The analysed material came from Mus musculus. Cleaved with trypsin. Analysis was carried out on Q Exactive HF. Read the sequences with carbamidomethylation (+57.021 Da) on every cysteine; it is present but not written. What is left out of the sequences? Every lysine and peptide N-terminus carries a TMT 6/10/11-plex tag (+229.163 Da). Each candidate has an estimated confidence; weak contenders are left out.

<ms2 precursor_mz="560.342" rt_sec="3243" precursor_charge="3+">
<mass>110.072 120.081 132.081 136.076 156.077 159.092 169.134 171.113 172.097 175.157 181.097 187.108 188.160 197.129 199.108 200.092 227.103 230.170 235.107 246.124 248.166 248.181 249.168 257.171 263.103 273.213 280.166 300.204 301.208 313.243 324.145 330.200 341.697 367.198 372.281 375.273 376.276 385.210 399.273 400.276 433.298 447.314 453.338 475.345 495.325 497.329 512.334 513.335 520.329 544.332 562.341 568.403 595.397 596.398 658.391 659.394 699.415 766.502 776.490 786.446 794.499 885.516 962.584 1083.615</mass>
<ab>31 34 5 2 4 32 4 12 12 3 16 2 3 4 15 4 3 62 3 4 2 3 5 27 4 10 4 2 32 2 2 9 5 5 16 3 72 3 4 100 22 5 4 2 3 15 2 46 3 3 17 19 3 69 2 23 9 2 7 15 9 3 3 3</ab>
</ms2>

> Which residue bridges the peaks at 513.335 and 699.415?
Gap: 186.080 | Match: tryptophan (W) | Residue mass: 186.079

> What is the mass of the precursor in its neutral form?
It is 1678.004 Da, since (m/z − 1.00728) × 3 gives that value.

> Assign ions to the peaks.
110.07 is imm. H; 159.09 is imm. W; 169.13 is internal-VP-CO; 171.11 is internal-PT-CO; 181.10 is internal-PT-H2O; 187.11 is internal-VS; 197.13 is internal-VP; 199.11 is internal-PT; 230.17 is cleaved tag; 257.17 is y2 2+; 273.21 is a1; 301.21 is b1; 324.15 is internal-WH; 341.70 is y3-NH3 2+; 372.28 is a2; 376.28 is y1; 385.21 is y4-NH3 2+; 400.28 is b2; 495.33 is y2-H2O; 497.33 is b3; 513.34 is y2; 568.40 is a4; 596.40 is b4; 699.42 is y3; 766.50 is a6; 776.49 is b6-H2O; 786.45 is y4; 794.50 is b6; 885.52 is y5; 962.58 is b8-H2O; 1083.62 is y7

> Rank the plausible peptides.
AVPVPTVSWHK (prob. 0.99)

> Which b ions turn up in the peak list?
b1, b2, b3, b4 and b6.

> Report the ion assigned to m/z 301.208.
That peak, m/z 301.208, is b1: the first residue (A), charge 1+.

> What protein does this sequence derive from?
Titin (Ttn, A2ASS6), residues 16201 to 16211.

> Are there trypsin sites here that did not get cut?
None were missed.